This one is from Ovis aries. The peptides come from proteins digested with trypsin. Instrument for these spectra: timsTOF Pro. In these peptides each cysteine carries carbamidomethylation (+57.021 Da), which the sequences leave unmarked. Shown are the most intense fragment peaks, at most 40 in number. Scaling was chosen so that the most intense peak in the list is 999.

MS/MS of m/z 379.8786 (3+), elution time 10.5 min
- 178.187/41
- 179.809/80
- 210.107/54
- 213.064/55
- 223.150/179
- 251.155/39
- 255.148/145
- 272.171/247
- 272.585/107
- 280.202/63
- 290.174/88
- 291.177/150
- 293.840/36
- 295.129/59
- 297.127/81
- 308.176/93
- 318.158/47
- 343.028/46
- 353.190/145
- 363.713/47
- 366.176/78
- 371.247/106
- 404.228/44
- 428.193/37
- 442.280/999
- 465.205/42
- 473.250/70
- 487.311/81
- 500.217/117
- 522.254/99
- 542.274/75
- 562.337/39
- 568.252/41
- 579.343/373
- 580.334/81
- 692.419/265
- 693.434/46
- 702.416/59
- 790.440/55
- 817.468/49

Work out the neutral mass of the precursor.
1136.614 Da; that is (m/z − 1.00728) times 3.

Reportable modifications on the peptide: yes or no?
No modification to report.

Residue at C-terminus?
Arginine (R).

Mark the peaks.
y2-NH3 = 255.15, y2 = 272.17, y5 2+ = 290.17, int. HAV = 308.18, y3 = 371.25, y7 2+ = 404.23, b4-H2O = 428.19, y4 = 442.28, b9-H2O 2+ = 473.25, b5-NH3 = 542.27, y5 = 579.34, y6 = 692.42, y7-NH3 = 790.44

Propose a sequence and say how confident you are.
KMADLHAVPR
Estimated confidence: almost certain, 99%